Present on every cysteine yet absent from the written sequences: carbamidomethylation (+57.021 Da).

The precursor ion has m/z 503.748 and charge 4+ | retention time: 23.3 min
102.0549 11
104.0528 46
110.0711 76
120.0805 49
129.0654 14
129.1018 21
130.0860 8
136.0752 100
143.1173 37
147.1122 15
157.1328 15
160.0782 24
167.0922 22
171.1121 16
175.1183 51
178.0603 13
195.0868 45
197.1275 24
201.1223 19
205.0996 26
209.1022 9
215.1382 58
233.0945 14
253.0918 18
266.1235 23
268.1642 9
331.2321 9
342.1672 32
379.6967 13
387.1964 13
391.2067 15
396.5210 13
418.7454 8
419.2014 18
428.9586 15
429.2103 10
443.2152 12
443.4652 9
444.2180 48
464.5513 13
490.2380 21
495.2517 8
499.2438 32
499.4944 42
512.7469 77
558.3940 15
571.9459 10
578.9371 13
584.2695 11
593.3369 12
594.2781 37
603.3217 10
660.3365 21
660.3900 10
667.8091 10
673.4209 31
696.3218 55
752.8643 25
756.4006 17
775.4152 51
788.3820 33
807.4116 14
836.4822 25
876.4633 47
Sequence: EIGHALGFYHEQSRPDR
Confidence: 0.99
Modified residues: none; Intensity explained: 66%; Order not fixed by the main ion series: E1-I2, Q12-R14, P15-D16
Fragment annotation: a1 = 102.0549, imm H = 110.0711, imm F = 120.0805, imm Y = 136.0752, int IG-CO = 143.1173, int GH-CO = 167.0922, int IG = 171.1121, y1 = 175.1183, int GH = 195.0868, int HA = 209.1022, a2 = 215.1382, int GHA = 266.1235, y8+++ = 342.1672, y6++ = 379.6967, y3 = 387.1964, y9+++ = 396.5210, b4-H2O = 419.2014, y14++++ = 428.9586, y14++++ 13C = 429.2103, y15++++ = 443.2152, y15++++ 13C = 443.4652, y7++ = 444.2180, y11+++ = 464.5513, b5-H2O = 490.2380, prec-H2O++++ = 499.2438, prec-NH3++++ = 499.4944, y8++ = 512.7469, y9++ = 594.2781, b6-H2O = 603.3217, b7-H2O = 660.3365, y10++ = 667.8091, y11++ = 696.3218, y12++ = 752.8643, y13++ = 788.3820, b8-H2O = 807.4116

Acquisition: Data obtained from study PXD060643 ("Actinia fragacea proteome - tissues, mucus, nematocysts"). Sample origin: Actinia fragacea. Sample details: extract: SDT buffer protein extract, trypsin digest. The proteins had been digested by trypsin. Instrument used: Q Exactive HF. Fragmentation used: HCD.